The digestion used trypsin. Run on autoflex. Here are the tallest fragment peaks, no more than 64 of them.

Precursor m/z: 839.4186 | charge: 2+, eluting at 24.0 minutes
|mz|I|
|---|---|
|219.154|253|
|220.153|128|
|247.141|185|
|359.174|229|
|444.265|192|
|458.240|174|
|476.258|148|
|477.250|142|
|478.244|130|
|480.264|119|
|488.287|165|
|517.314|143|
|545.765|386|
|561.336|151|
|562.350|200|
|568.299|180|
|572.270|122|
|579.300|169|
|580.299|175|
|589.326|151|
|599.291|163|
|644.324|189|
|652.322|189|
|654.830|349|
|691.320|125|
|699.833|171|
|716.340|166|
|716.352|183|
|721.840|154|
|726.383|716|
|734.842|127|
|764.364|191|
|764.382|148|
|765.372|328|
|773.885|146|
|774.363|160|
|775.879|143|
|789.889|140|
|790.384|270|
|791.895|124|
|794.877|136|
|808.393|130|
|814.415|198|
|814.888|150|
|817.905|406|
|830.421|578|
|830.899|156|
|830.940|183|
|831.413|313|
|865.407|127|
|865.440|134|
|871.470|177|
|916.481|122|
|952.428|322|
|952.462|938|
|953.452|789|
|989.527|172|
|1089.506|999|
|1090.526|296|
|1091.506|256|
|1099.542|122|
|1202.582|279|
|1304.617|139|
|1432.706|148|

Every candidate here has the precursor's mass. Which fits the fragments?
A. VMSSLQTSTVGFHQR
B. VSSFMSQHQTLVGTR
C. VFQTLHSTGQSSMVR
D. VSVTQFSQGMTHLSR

The answer is VFQTLHSTGQSSMVR, option C. Series b and y, matched ions: 2 for A, 1 for B, 14 for C and 1 for D.

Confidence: high, 99%
Peak annotations: 1089.506 y10 | 952.462 y9 | 726.383 b6 | 830.421 prec-H2O²⁺ | 1202.582 y11 | 764.364 y7 | 652.322 y12²⁺ | 247.141 b2 | 716.352 y13²⁺ | 458.240 b4-H2O | 579.300 y5 | 830.899 prec-NH3²⁺ | 561.336 a5 | 589.326 b5 | 476.258 b4 | 477.250 b9-H2O²⁺ | 789.889 y14²⁺ | 865.407 y8 | 1099.542 b10